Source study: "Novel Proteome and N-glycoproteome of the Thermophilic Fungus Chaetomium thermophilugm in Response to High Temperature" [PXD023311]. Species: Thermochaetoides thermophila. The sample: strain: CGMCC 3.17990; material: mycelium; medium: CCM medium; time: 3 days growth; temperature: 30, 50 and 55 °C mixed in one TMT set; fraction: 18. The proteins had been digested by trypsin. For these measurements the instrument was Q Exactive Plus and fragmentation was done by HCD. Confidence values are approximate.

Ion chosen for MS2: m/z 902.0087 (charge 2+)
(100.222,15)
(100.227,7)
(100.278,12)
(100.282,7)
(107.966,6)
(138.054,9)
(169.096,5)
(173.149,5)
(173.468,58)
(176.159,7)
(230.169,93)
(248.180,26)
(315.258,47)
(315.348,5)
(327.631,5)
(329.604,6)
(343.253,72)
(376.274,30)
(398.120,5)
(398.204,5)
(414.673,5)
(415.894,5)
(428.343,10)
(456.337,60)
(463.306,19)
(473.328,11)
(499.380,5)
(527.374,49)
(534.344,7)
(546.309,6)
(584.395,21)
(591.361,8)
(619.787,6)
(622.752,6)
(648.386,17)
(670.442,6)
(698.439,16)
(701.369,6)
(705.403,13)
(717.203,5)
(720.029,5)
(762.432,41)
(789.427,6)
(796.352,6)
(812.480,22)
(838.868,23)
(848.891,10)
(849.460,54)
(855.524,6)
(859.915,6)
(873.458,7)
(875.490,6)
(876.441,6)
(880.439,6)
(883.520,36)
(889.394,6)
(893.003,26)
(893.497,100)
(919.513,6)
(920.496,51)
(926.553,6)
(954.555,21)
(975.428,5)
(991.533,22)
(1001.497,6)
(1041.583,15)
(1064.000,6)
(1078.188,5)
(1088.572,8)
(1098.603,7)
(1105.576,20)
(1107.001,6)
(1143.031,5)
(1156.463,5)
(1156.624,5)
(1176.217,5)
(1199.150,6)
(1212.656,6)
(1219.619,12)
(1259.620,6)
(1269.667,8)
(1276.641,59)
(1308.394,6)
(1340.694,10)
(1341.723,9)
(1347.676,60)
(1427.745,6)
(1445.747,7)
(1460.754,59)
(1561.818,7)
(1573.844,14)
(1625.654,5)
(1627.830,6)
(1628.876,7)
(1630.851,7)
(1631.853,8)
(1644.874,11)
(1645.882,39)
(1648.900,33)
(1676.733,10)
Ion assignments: 376.274 -> y1 | 463.306 -> y2 | 534.344 -> y3 | 591.361 -> y4 | 648.386 -> y5 | 705.403 -> y6 | 762.432 -> y7 | 849.460 -> y8 | 920.496 -> y9 | 991.533 -> y10 | 1105.576 -> y11 | 1219.619 -> y12 | 1276.641 -> y13 | 1347.676 -> y14 | 1460.754 -> y15 | 343.253 -> b1 | 456.337 -> b2 | 527.374 -> b3 | 584.395 -> b4 | 698.439 -> b5 | 812.480 -> b6 | 883.520 -> b7 | 954.555 -> b8 | 1041.583 -> b9 | 1098.603 -> b10 | 1212.656 -> b12 | 1269.667 -> b13 | 1427.745 -> b15 | 1259.620 -> y13-NH3 | 315.258 -> a1 | 428.343 -> a2 | 499.380 -> a3 | 670.442 -> a5 | 855.524 -> a7 | 926.553 -> a8 | 893.003 -> precursor-H2O²⁺ | 893.497 -> precursor-NH3²⁺ | 230.169 -> tag ion
Peptide: [TMT6plex]-IIAGNNAASGGGGASK[TMT6plex]
Probability correct: 99%
Modifications: a TMT 6/10/11-plex tag on the N-terminus and a TMT 6/10/11-plex tag on K16; Chemical formula: C70[13C]8H133N21[15N]2O25; Mass error: -1.3 ppm; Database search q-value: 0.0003; Precursor neutral mass: 1802.003 Da; Stretches of unproven order: none